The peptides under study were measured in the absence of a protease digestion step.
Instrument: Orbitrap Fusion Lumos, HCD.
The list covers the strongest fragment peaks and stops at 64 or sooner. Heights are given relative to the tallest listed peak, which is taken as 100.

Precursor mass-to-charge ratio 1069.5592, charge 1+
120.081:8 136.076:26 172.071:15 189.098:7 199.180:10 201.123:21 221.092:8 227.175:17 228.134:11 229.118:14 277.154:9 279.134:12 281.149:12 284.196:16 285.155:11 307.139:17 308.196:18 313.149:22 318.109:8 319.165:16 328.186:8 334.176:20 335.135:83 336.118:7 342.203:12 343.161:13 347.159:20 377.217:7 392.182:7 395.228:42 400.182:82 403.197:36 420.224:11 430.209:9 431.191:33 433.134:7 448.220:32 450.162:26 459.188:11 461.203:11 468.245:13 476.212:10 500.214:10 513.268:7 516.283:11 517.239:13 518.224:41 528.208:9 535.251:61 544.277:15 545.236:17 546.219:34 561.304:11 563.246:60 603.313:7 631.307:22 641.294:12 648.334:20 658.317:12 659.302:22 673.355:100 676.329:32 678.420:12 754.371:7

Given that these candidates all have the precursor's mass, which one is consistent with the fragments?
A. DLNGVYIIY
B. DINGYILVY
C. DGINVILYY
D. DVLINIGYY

Answer: B

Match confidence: almost certain
Explained peaks:
136.076 → immonium Y
201.123 → a_2
229.118 → b_2
281.149 → y_2
285.155 → int ING
334.176 → int GYI
335.135 → int NGY
343.161 → b_3
400.182 → b_4
448.220 → int INGY
535.251 → a_5
545.236 → b_5-18
546.219 → b_5-17
563.246 → b_5
648.334 → a_6
658.317 → b_6-18
659.302 → b_6-17
676.329 → b_6